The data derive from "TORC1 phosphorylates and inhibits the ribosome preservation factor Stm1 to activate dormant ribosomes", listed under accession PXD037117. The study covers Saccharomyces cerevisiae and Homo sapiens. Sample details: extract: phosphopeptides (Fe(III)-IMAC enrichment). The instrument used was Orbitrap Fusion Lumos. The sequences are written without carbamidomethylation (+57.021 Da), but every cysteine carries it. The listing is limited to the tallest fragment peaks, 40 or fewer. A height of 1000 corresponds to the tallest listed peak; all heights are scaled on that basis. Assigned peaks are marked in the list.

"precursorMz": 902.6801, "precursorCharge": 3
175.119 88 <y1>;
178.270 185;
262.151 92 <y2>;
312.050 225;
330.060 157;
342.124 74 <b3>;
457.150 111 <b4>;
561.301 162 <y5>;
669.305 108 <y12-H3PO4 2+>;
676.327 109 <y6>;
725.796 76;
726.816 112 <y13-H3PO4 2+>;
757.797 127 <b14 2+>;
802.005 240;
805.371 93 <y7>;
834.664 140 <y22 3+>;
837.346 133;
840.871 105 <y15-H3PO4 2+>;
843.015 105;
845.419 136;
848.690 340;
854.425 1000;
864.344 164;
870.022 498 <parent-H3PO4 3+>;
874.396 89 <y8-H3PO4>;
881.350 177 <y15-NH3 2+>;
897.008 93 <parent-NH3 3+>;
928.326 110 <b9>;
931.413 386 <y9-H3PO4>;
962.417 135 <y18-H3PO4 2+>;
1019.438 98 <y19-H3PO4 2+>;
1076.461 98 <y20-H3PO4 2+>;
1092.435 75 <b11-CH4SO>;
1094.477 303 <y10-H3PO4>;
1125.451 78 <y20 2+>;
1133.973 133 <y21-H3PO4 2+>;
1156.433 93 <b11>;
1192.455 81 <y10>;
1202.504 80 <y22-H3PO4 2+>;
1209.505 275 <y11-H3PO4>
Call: GM[Oxidation]HDNNGADLDDKDYGS[Phospho]EDEAVSR (very strong)
Elemental formula: C103H157N32O50PS
Theoretical neutral mass: 2705.0185 Da
Precursor error: +0.0 ppm
Share of listed intensity explained: 60%
Measured neutral mass: 2705.018 Da
Order taken from the database: G1-M2, N5-D9, L10-D11, D12-D14, Y15-S17, E20-V22